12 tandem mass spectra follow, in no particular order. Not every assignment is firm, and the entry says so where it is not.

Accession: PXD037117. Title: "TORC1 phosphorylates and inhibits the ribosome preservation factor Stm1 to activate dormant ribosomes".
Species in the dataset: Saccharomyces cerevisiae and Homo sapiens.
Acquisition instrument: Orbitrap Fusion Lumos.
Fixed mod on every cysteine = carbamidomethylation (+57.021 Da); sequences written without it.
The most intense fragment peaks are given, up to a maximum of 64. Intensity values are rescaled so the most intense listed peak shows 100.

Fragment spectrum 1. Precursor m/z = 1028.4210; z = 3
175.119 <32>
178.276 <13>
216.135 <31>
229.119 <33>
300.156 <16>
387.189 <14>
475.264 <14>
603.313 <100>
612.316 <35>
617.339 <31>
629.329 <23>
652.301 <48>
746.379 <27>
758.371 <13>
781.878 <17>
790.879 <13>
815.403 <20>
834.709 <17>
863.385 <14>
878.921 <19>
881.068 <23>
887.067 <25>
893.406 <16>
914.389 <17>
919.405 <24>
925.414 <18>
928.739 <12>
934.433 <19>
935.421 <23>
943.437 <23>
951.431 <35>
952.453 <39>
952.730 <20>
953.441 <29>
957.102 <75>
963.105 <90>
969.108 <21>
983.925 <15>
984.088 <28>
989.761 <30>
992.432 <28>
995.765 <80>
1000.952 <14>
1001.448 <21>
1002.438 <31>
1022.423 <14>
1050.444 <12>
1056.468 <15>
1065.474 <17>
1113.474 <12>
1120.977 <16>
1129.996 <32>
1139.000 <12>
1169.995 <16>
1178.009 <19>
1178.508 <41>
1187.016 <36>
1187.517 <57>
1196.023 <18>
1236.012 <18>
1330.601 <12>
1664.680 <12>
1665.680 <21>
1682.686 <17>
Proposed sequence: IDASKNEEDEGHSNSS[Phospho]PRHS[Phospho]EAATAQR
Match probability: 0.90
Modifications: phosphorylation on S16 and phosphorylation on S20
Molecular formula: C115H185N41O55P2
Bond coverage: 12 of 26
Order taken from the database: I1-D2, K5-N6, E8-D9, E10-S16, P17-R18, H19-S20, T24-Q26
Ions assigned: y1 = 175.119, b2 = 229.119, b3 = 300.156, b4 = 387.189, y4 = 475.264, y11-H3PO4²⁺ = 603.313, y6 = 617.339, b6 = 629.329, y11²⁺ = 652.301, y7 = 746.379, b7 = 758.371, y8-H3PO4 = 815.403, y9-H3PO4 = 952.453, y9-H3PO4 iso1 = 953.441, y18-H3PO4²⁺ = 992.432, precursor-H3PO4³⁺ = 995.765, b9 = 1002.438, precursor-H2O³⁺ = 1022.423, y9 = 1050.444, b10-H2O = 1113.474, y22-H3PO4²⁺ = 1236.012, b16-H3PO4 = 1682.686

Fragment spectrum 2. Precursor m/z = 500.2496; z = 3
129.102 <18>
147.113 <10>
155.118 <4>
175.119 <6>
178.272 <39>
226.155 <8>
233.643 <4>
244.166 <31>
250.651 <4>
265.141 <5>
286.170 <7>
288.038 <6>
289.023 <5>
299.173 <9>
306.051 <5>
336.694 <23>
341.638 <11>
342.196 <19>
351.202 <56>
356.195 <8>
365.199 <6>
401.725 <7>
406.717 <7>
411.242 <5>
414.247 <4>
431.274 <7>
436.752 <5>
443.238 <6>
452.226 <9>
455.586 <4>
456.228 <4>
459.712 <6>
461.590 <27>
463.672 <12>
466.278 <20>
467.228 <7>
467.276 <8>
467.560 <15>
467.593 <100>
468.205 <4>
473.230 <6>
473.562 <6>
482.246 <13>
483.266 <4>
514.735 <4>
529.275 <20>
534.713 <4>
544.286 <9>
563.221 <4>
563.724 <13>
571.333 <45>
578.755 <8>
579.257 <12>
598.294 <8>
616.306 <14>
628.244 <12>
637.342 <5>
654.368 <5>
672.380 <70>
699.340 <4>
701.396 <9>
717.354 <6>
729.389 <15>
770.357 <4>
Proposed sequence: RKEDSLTAS[Phospho]QRK
Match probability: 0.95
Modifications: phosphorylation on S9
Molecular formula: C57H104N21O24P
Bond coverage: 6 of 11
Order taken from the database: R1-E3, T7-S9, Q10-R11
Ions assigned: y1-H2O = 129.102, y1 = 147.113, y4-H3PO4²⁺ = 250.651, b4²⁺ = 265.141, y5-H3PO4²⁺ = 286.170, y6-H3PO4²⁺ = 336.694, b6-H2O²⁺ = 356.195, b6²⁺ = 365.199, b7-H2O²⁺ = 406.717, b3 = 414.247, y3 = 431.274, y8-H3PO4²⁺ = 436.752, precursor-H3PO4³⁺ = 467.593, b4 = 529.275, y5-H3PO4 = 571.333, b5 = 616.306, y6-H3PO4 = 672.380, a6 = 701.396, b6 = 729.389, y6 = 770.357

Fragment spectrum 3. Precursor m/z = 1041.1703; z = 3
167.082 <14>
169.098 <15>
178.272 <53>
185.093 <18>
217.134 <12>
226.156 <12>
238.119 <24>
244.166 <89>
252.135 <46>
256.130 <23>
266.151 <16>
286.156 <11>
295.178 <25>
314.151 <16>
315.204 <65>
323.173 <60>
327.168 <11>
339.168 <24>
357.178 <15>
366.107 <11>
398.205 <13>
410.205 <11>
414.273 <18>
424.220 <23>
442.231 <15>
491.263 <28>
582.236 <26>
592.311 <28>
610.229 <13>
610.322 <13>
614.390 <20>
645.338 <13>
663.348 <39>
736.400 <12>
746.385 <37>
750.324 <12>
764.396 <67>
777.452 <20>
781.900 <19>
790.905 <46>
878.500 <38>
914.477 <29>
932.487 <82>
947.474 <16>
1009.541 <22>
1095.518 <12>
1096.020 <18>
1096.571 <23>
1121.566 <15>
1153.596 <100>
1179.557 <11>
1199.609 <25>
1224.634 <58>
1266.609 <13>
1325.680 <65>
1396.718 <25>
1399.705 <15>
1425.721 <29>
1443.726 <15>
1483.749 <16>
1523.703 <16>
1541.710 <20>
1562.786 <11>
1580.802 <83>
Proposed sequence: GPPAPATATPAPTS[Phospho]PFPSATAGSMTYSLVAPK
Match probability: 0.95
Modifications: phosphorylation on S14
Molecular formula: C137H214N33O46PS
Bond coverage: 21 of 31
Order taken from the database: G1-P3, P5-A6, P10-A11, P12-F16, S27-L28, P31-K32
Ions assigned: internal PS-H2O = 167.082, internal PA = 169.098, internal PS = 185.093, y2-H2O = 226.156, internal PSA-H2O = 238.119, y2 = 244.166, b3 = 252.135, internal PSA = 256.130, internal PPA = 266.151, a4 = 295.178, y3 = 315.204, b4 = 323.173, internal PSAT = 357.178, internal PTS[Phospho] = 366.107, y4 = 414.273, internal PATAT = 442.231, b6 = 491.263, b7 = 592.311, internal PTS[Phospho]PF = 610.229, y6 = 614.390, b8-H2O = 645.338, b8 = 663.348, a9 = 736.400, b9-H2O = 746.385, b9 = 764.396, y7 = 777.452, y16-H2O²⁺ = 781.900, y16²⁺ = 790.905, y8 = 878.500, b11-H2O = 914.477, b11 = 932.487, y19-H3PO4²⁺ = 947.474, y9 = 1009.541, y21²⁺ = 1095.518, y21²⁺ iso1 = 1096.020, y10 = 1096.571, y11 = 1153.596, y23²⁺ = 1179.557, b14-H3PO4 = 1199.609, y12 = 1224.634, y13 = 1325.680, y14 = 1396.718, b16-H3PO4 = 1443.726, y15 = 1483.749, b16-H2O = 1523.703, b16 = 1541.710, y16-H2O = 1562.786, y16 = 1580.802

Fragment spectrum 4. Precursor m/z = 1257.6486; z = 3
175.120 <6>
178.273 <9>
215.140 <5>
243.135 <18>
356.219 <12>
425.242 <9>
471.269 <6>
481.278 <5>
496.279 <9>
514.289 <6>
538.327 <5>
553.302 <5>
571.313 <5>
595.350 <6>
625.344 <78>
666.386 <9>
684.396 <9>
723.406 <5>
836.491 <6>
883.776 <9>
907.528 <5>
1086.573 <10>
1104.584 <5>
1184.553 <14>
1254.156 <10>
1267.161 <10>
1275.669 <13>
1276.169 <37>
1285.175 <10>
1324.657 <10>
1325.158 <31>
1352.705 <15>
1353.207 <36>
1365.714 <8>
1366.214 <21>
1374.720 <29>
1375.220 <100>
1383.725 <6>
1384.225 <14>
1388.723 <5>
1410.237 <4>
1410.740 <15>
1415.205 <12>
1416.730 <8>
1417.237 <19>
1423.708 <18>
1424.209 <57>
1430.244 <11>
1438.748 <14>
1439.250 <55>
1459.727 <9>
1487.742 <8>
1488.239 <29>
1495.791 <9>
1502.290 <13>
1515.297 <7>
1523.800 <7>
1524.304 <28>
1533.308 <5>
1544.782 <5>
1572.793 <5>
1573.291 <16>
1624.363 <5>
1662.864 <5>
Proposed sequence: unassigned

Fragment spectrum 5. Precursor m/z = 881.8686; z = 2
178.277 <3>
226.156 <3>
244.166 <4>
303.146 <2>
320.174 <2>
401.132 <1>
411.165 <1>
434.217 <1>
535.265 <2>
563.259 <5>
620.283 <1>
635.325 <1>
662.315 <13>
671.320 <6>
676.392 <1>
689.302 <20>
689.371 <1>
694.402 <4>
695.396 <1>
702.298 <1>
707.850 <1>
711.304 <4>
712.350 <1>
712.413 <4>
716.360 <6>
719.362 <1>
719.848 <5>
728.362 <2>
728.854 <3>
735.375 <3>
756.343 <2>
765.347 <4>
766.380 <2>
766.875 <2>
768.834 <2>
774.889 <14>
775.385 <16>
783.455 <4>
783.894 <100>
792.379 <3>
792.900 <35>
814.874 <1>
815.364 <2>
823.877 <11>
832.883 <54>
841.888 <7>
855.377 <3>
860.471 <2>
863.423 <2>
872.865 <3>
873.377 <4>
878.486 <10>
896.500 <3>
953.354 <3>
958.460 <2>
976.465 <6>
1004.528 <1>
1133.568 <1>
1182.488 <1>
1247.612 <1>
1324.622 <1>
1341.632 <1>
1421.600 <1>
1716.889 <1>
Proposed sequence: YRNEGS[Phospho]PSPRQS[Phospho]PK
Match probability: 0.90
Alternative assignments: YRNEGS[Phospho]PS[Phospho]PRQSPK (0.10)
Positional isomers that this scan does not fully resolve.
Modifications: phosphorylation on S6 and phosphorylation on S12
Molecular formula: C67H109N23O29P2
Bond coverage: 8 of 13
Order taken from the database: Y1-R2, P7-S8, P9-Q11, P13-K14
Ions assigned (best match): y2-H2O = 226.156, y2 = 244.166, b2-NH3 = 303.146, b2 = 320.174, y3 = 411.165, b3 = 434.217, a4 = 535.265, b4 = 563.259, b5 = 620.283, b6-H3PO4 = 689.302, y6-H3PO4 = 694.402, y6-H3PO4 iso1 = 695.396, b12-H3PO4²⁺ = 711.304, y6 = 792.379, precursor-H3PO4²⁺ = 832.883, precursor-H2O²⁺ = 872.865, precursor-H2O²⁺ iso1 = 873.377, y8-H3PO4 = 878.486, b8-H2O = 953.354, y8-H2O = 958.460, y8 = 976.465, b12-H3PO4 = 1421.600

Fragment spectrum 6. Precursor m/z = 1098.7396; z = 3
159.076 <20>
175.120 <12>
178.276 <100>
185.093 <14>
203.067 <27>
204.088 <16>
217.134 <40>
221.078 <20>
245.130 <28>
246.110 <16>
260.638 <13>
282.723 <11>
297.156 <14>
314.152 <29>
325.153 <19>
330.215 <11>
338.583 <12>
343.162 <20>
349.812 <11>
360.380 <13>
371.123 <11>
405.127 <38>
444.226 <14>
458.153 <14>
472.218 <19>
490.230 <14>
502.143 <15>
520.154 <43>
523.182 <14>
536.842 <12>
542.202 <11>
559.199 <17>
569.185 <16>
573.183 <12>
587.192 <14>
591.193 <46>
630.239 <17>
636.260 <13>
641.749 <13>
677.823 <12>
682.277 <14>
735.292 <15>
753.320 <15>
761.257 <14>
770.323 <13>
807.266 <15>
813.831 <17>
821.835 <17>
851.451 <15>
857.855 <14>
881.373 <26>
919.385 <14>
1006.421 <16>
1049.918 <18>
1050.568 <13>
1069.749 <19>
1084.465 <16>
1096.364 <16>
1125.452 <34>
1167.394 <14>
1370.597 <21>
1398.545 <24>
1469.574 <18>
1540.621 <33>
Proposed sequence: no peptide assigned

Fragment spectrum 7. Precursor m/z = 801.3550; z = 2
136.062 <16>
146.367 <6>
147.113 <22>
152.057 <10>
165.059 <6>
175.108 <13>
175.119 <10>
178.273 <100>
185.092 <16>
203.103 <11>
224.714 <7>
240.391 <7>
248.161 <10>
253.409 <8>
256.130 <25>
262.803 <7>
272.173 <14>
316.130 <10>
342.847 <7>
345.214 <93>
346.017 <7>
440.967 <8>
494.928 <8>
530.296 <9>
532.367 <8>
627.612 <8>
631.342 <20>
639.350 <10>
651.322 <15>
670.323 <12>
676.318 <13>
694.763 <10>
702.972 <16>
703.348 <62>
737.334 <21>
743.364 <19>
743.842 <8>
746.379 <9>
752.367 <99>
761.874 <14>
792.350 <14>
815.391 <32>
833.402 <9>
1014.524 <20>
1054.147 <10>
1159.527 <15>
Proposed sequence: TTASEAKS[Phospho]DTGQPTK
Match probability: 0.90
Alternative assignments: TTAS[Phospho]EAKSDTGQPTK (0.05)
Positional isomers that this scan does not fully resolve.
Modifications: phosphorylation on S8
Molecular formula: C61H105N18O30P
Bond coverage: 6 of 14
Order taken from the database: A3-D9, G11-Q12
Ions assigned (best match): y1 = 147.113, a2 = 175.108, b2-H2O = 185.092, b2 = 203.103, y2 = 248.161, b3-H2O = 256.130, y3 = 345.214, y5 = 530.296, y6 = 631.342, y13-H3PO4²⁺ = 651.322, precursor-H3PO4²⁺ = 752.367, precursor-H2O²⁺ = 792.350, y8-H3PO4 = 815.391, y10-H3PO4 = 1014.524, b12-H3PO4 = 1159.527

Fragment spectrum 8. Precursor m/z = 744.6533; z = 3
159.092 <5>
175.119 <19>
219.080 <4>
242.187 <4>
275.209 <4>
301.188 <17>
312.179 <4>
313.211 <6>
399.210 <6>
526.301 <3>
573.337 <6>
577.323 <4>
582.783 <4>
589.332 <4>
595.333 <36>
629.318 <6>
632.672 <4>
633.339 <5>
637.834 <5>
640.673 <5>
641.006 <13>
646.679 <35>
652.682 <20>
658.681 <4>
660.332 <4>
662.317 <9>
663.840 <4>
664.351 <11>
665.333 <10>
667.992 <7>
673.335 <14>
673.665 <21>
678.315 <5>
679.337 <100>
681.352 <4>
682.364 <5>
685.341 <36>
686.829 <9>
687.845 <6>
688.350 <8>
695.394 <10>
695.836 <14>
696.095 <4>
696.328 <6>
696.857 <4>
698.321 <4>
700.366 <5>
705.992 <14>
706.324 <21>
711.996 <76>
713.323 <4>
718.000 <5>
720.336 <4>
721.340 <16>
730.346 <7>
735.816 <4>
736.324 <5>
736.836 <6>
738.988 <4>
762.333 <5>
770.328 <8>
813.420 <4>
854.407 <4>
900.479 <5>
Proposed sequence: RRS[Phospho]LS[Phospho]PLGGRDDS[Phospho]PVSHR
Match probability: 0.99
Modifications: phosphorylation on S3, phosphorylation on S5 and phosphorylation on S13
Molecular formula: C81H141N32O36P3
Bond coverage: 7 of 17
Order taken from the database: S3-S5, P6-D12, P14-V15
Ions assigned: y1 = 175.119, y2 = 312.179, b2 = 313.211, y3 = 399.210, y5-H2O = 577.323, y11-H3PO4²⁺ = 582.783, y5 = 595.333, b11-H3PO4²⁺ = 629.318, b5-H3PO4 = 662.317, y6-H3PO4 = 664.351, b12-H3PO4²⁺ = 686.829, y13-H3PO4²⁺ = 687.845, y13-H3PO4²⁺ iso1 = 688.350, precursor-H3PO4³⁺ = 711.996, b12²⁺ = 735.816, b12²⁺ iso1 = 736.324, y13²⁺ = 736.836, precursor-NH3³⁺ = 738.988, y6 = 762.333, b13-H3PO4²⁺ = 770.328

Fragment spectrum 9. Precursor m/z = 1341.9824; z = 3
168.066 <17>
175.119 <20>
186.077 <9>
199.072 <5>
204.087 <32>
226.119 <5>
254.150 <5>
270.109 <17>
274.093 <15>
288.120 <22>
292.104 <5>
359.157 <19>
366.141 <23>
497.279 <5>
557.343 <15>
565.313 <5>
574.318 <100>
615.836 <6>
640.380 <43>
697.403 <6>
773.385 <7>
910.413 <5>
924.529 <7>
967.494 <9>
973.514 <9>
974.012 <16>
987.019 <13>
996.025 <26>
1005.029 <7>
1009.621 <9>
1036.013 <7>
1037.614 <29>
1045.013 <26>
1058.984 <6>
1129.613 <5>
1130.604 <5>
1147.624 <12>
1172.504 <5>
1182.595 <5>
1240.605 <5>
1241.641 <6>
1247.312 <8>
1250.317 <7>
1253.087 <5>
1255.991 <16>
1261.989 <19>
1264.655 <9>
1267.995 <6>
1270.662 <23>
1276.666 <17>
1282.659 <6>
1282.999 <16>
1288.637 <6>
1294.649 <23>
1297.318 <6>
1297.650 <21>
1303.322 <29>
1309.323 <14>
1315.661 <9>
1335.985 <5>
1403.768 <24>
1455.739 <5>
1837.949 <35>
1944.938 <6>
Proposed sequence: unassigned

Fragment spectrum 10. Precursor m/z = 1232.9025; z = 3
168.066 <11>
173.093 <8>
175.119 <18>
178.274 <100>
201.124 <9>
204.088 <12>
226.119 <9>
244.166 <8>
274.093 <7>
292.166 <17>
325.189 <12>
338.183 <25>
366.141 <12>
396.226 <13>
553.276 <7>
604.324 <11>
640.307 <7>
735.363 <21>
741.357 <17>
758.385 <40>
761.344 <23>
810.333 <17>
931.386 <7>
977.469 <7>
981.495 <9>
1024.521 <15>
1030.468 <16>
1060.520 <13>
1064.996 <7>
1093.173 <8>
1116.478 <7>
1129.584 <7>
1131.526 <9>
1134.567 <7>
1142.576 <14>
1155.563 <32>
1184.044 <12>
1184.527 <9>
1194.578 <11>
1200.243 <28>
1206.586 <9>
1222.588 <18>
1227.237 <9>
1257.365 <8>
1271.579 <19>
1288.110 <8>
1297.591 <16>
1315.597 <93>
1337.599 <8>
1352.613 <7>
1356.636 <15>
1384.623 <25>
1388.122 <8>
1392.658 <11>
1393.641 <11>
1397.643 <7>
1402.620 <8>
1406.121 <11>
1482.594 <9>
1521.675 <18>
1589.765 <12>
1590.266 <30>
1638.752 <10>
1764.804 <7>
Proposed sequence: [Acetyl]-SYKPNLAAHMPAAALNAAGSVHS[Phospho]PSTSMATSSQYR
Match probability: 0.95
Modifications: acetylation on the N-terminus and phosphorylation on S23
Molecular formula: C154H243N46O54PS2
Bond coverage: 13 of 34
Order taken from the database: S1-K3, P4-H9, P11-V21, P24-S25, S27-A29, S32-Q33
Ions assigned: internal AT = 173.093, y1 = 175.119, internal YK = 292.166, internal PNL = 325.189, y2 = 338.183, internal PNLA = 396.226, y4 = 553.276, internal PNLAAH = 604.324, y5 = 640.307, y6 = 741.357, y14-H3PO4²⁺ = 761.344, y14²⁺ = 810.333, b20-NH3²⁺ = 981.495, b9 = 1024.521, y9 = 1030.468, y10 = 1131.526, b23-H3PO4²⁺ = 1142.576, b10 = 1155.563, precursor-H3PO4³⁺ = 1200.243, y25-H3PO4²⁺ = 1222.588, precursor-NH3³⁺ = 1227.237, y25²⁺ = 1271.579, y26-H3PO4²⁺ = 1288.110, y12-H2O = 1297.591, y12 = 1315.597, y27-H3PO4²⁺ = 1356.636, y13-H3PO4 = 1384.623, y13 = 1482.594, y14-H3PO4 = 1521.675, y32-H3PO4²⁺ = 1589.765, y32-H3PO4²⁺ iso1 = 1590.266, y32²⁺ = 1638.752, y17-H3PO4 = 1764.804

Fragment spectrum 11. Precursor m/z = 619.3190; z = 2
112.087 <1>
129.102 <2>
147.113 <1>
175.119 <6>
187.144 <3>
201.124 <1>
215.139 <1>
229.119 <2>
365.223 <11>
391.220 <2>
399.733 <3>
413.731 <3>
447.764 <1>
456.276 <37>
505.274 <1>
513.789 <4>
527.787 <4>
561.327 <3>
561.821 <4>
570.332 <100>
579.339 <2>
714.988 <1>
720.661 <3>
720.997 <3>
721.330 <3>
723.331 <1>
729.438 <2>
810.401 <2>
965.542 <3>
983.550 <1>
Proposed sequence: no confident match

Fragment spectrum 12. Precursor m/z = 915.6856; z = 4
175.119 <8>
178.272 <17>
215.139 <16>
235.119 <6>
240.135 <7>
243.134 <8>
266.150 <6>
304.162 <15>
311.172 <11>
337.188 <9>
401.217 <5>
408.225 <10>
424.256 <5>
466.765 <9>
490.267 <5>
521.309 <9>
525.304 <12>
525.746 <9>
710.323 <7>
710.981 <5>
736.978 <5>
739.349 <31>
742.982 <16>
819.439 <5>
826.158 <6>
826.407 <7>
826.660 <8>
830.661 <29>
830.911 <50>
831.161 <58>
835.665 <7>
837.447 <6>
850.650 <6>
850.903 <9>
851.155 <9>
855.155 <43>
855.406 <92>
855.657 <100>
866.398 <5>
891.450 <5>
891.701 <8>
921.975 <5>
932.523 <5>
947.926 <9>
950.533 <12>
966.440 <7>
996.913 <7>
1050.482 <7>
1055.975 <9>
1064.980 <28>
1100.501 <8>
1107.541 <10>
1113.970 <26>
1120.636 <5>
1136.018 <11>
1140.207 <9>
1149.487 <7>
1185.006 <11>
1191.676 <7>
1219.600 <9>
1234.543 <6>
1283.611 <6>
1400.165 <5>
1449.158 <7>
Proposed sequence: no confident match